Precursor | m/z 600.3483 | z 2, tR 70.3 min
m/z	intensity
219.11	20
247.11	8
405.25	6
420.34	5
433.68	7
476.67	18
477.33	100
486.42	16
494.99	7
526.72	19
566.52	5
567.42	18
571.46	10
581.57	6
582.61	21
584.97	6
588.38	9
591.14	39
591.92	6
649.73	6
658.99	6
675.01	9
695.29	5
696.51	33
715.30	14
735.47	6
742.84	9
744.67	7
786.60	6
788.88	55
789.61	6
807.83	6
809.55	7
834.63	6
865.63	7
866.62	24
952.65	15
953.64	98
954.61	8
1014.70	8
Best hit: FVSGLEFVK[+8.0142]R[+10.0083]
Probability correct: 0.99
PTMs: a heavy SILAC label on K9 and a heavy SILAC label on R10
Calculated mass: 1198.6829 Da
Bonds covered: 7 of 9
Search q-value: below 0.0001
Ions assigned: {"y8++": 477.33, "y8": 953.64, "parent-H2O++": 591.14, "y5": 696.51, "y7": 866.62, "a2": 219.11, "y9++": 526.72, "y4": 567.42, "b5-H2O": 486.42, "y8 iso1": 954.61, "b2": 247.11, "y6": 809.55, "y6++": 405.25, "y3": 420.34}

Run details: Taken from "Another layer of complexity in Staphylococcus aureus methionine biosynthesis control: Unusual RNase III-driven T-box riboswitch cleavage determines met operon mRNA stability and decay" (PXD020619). Species of origin: Staphylococcus aureus subsp. aureus str. Newman. Proteolysis was carried out with trypsin. Fragmentation | CID. Fragments were measured at unit resolution, so match them within 0.5 m/z.